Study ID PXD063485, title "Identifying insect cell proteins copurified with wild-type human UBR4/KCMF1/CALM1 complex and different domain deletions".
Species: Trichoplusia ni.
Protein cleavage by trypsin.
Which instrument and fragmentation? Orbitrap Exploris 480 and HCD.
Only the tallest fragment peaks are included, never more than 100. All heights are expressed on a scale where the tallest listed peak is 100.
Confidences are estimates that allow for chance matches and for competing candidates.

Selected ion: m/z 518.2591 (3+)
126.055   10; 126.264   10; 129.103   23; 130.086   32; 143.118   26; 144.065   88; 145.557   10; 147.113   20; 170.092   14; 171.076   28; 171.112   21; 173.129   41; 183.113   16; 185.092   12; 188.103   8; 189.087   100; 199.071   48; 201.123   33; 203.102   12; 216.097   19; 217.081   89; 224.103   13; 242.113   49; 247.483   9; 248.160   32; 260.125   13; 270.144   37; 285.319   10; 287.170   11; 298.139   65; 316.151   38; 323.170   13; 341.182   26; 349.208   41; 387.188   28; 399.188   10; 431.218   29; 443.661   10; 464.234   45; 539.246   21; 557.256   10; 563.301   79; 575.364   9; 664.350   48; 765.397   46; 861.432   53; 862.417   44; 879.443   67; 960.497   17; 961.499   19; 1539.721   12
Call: DTVASTVNTTVDTTK, probability 99%
Modified residues: none | Elemental formula: C63H109N17O28 | Theoretical neutral mass: 1551.7628 Da | Precursor error: -4.7 ppm | Share of listed intensity explained: 78% | Source protein: Perilipin-4-like isoform X1 (LOC113502218, A0A7E5WFK9) | Neutral mass: 1551.755 Da
Peak identities: [(129.103, "y1-H2O"), (130.086, "y1-NH3"), (143.118, "internal VA-CO"), (147.113, "y1"), (171.112, "internal VA"), (173.129, "internal TV-CO"), (183.113, "internal TV-H2O"), (185.092, "internal TT-H2O"), (188.103, "internal NT-CO"), (189.087, "a2"), (199.071, "b2-H2O"), (201.123, "internal TV"), (203.102, "internal TT"), (216.097, "internal NT"), (217.081, "b2"), (242.113, "internal AST-H2O"), (248.160, "y2"), (260.125, "internal AST"), (298.139, "b3-H2O"), (316.151, "b3"), (349.208, "y3"), (387.188, "b4"), (431.218, "y8-H2O(2+)"), (464.234, "y4"), (557.256, "b6-H2O"), (563.301, "y5"), (664.350, "y6"), (765.397, "y7"), (861.432, "y8-H2O"), (862.417, "y8-NH3"), (879.443, "y8"), (960.497, "y9-H2O"), (961.499, "y9-H2O+i")]